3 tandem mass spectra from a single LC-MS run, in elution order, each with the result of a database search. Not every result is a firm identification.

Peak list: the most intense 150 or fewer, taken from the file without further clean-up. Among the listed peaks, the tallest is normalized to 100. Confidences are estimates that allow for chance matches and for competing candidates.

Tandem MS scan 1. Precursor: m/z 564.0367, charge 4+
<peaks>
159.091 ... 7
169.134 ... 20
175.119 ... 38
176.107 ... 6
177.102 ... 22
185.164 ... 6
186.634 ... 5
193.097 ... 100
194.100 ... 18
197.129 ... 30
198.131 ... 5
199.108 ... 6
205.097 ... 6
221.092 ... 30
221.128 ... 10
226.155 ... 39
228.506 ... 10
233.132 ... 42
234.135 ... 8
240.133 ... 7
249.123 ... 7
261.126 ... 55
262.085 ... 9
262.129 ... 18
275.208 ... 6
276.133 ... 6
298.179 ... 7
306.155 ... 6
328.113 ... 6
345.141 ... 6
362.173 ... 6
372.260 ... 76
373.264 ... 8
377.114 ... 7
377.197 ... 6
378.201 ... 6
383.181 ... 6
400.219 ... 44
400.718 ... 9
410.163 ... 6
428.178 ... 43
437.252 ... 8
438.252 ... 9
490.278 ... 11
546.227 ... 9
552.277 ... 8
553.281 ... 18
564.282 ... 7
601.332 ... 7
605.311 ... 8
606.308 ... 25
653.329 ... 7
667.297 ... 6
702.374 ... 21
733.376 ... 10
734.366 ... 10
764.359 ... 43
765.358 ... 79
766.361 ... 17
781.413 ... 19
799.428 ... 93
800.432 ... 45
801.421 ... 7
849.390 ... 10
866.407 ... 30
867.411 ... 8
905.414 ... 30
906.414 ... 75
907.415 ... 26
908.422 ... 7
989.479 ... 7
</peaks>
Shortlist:
1. AGFTC(cam)DVEKYGLLPTNDPKK, fairly confident, 90%
Precursor error: +1.3 ppm
Protein: Uncharacterized protein (CCNA_00398, A0A0H3C6R0)
Position in protein: 305-324
Neutral mass: 2252.118 Da
Stretches of unproven order: A1-F3, T4-L13, N16-D17
Peak labels: y3++ = 186.63, y2 = 275.21, b3 = 276.13, y3 = 372.26, y3 13C = 373.26, internal TC(cam)D = 377.11, y7++ = 400.22, y7++ 13C = 400.72, internal PTND = 428.18, y5 = 601.33, internal PTNDPK = 653.33, y6 = 702.37, y7-H2O = 781.41, y7 = 799.43, y7 13C = 800.43
Likely also present: GYGDQDLAMR/2 at m/z 563.25, with y1 = 175.12, b2 = 221.09, y3 = 377.20, y4 = 490.28, y5 = 605.31, y8 = 905.41

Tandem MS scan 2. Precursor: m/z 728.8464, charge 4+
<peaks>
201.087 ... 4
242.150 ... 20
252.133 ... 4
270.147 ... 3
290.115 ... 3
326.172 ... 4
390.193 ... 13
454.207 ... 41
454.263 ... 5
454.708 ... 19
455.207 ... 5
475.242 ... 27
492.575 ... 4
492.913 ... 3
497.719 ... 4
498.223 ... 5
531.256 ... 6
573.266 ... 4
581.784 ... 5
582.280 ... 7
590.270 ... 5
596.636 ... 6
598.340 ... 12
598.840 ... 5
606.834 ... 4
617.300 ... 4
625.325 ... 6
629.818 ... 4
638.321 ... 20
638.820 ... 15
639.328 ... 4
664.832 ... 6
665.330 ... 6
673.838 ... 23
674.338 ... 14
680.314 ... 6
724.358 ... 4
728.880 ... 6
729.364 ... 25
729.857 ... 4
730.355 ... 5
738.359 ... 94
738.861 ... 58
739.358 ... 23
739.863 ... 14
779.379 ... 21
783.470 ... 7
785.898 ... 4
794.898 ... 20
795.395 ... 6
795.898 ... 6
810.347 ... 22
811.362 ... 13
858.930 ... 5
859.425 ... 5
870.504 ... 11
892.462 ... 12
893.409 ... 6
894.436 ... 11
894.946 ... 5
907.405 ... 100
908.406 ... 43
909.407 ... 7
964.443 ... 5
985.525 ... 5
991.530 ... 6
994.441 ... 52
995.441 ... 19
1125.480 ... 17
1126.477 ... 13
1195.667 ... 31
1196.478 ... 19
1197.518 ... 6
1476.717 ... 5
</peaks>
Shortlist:
1. DRDKTYNPATLAELQAMSPGYDWNR, confident, 99%
Precursor error: +0.2 ppm
Protein: Zinc metalloprotease (CCNA_03619, A0A0H3CCN8)
Position in protein: 273-297
Neutral mass: 2911.356 Da
Stretches of unproven order: D1-Y6, P8-A9, G20-Y21, W23-R25
Peak labels: internal AE = 201.09, internal LQ = 242.15, internal PAT-H2O = 252.13, internal PAT = 270.15, internal AMS = 290.12, b6++ = 390.19, y7++ = 454.21, internal PATLA = 454.26, y7++ 13C = 454.71, y7++ 13C2 = 455.21, y3 = 475.24, b13+++ = 492.58, b13+++ 13C = 492.91, y8++ = 497.72, b4-NH3 = 498.22, b9++ = 531.26, b10-NH3++ = 573.27, b10++ = 581.78, b10++ 13C = 582.28, y4 = 590.27, b16+++ = 596.64, b11++ = 638.32, b11++ 13C = 638.82, b12-H2O++ = 664.83, b12-H2O++ 13C = 665.33, b12++ = 673.84, b12++ 13C = 674.34, b13++ = 738.36, b13++ 13C = 738.86, b13++ 13C2 = 739.36, b13++ 13C3 = 739.86, b6 = 779.38, b14-H2O++ = 785.90, b14++ = 794.90, b14++ 13C = 795.40, b14++ 13C2 = 795.90, y6 = 810.35, b15++ = 858.93, b15++ 13C = 859.43, b7 = 893.41, b16++ = 894.44, y7 = 907.41, y7 13C = 908.41, y7 13C2 = 909.41, y8 = 994.44, y8 13C = 995.44, y9 = 1125.48, y9 13C = 1126.48

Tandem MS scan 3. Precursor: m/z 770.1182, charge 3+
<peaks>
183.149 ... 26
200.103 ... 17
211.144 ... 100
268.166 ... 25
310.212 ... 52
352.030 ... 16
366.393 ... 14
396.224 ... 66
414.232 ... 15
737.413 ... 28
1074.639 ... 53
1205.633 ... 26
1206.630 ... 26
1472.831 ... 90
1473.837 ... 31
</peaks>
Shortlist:
1. AAGITIPIVPGIMPVTNFAGLKK, tentative, 60%
2. none of these, tentative, 40%
Neutral mass: 2307.333 Da
Peak labels: internal IP-CO = 183.15, b3 = 200.10, internal IP = 211.14, internal PGI = 268.17, internal PIV = 310.21, b5-H2O = 396.22, b5 = 414.23, y10 = 1074.64, y14 = 1472.83, y14 13C = 1473.84

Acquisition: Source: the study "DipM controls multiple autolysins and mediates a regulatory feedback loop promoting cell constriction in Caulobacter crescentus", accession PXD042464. This one is from Caulobacter vibrioides. Experimental condition: strain: NA1000 derivative; material: cells; extract: anti-FLAG co-immunoprecipitation after formaldehyde crosslinking. Peptides were produced with trypsin as the protease. Recorded with HCD fragmentation (instrument: Q Exactive Plus).